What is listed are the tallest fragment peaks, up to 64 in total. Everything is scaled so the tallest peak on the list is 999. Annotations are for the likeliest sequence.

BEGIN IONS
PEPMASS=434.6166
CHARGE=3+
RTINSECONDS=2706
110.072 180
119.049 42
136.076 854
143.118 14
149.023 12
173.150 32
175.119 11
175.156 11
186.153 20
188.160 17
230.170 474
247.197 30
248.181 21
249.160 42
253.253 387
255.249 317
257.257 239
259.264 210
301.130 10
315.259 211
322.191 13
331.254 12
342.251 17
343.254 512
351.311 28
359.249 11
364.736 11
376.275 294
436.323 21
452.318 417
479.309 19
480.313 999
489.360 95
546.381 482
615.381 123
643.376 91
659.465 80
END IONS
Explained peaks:
imm. H 110.072
imm. Y 136.076
whole tag 230.170
int(HY) 301.130
a1 315.259
b3²⁺ 322.191
b1 343.254
y1-NH3 359.249
y1 376.275
a2 452.318
b2 480.313
y2 489.360
y3 546.381
a3 615.381
b3 643.376
y4 659.465
Proposed peptide: [+229.1629]-IHYIGLK[+229.1629]
Certainty: 0.90
Modified residues: a TMT 6/10/11-plex tag on the N-terminus and a TMT 6/10/11-plex tag on K7; Molecular formula: C57[13C]8H106N12[15N]2O13; Precursor error: +0.5 ppm; Intensity explained: 76%; Cleavages seen: 6 of 6; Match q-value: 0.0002; Order not fixed by the main ion series: none

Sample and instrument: The origin of the sample is Lathyrus oleraceus subsp. oleraceus. Sample details: material: seed protein isolate. The proteins had been digested by trypsin. Run on Q Exactive.